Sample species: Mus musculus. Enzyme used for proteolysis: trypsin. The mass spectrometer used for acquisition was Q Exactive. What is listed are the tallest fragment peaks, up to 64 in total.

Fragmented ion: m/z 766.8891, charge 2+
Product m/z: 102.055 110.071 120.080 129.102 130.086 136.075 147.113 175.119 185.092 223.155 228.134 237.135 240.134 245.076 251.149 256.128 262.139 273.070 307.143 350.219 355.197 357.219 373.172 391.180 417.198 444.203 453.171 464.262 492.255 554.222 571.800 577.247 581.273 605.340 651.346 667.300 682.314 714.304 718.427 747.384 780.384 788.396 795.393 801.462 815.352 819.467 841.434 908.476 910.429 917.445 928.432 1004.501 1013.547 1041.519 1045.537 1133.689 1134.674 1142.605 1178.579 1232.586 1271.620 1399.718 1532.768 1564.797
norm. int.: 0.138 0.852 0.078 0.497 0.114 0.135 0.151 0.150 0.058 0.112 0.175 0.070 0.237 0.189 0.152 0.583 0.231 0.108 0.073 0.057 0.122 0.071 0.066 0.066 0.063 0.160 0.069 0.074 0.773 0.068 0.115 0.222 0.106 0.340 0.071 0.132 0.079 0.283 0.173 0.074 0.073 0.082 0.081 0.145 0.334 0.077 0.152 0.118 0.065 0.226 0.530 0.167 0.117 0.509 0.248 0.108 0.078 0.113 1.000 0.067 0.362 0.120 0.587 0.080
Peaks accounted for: {"262.14": "y2 +KD", "391.18": "y3 +E", "577.25": "y5 +GE", "714.30": "y6 +H", "815.35": "y7 +T", "928.43": "y8 +I", "1041.52": "y9 +I", "1178.58": "y10 +H", "256.13": "b2 +[Formyl]-NL", "355.20": "b3 +V", "492.26": "b4 +H", "605.34": "b5 +I", "718.43": "b6 +I", "819.47": "b7 +T", "1013.55": "b9 +HG", "1142.61": "b10 +E", "571.80": "b10^2", "1271.62": "b11 +E", "1399.72": "b12 +K", "373.17": "y3-H2O", "910.43": "y8-H2O", "581.27": "y10-NH3^2", "801.46": "b7-H2O", "228.13": "a2", "464.26": "a4", "1532.77": "precursor", "223.16": "int. HI-CO", "237.14": "int. VH", "251.15": "int. HI", "350.22": "int. LVH", "453.17": "int. HGEE", "102.06": "imm E", "110.07": "imm H"}
Sequence: [Formyl]-NLVHIITHGEEKD, probability 0.85
Elemental formula: C66H105N19O23
Monoisotopic mass: 1531.7631 Da
Bonds covered: 11 of 12
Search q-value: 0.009
Species: Mus musculus
Measured neutral mass: 1531.764 Da
Stretches of unproven order: N1-L2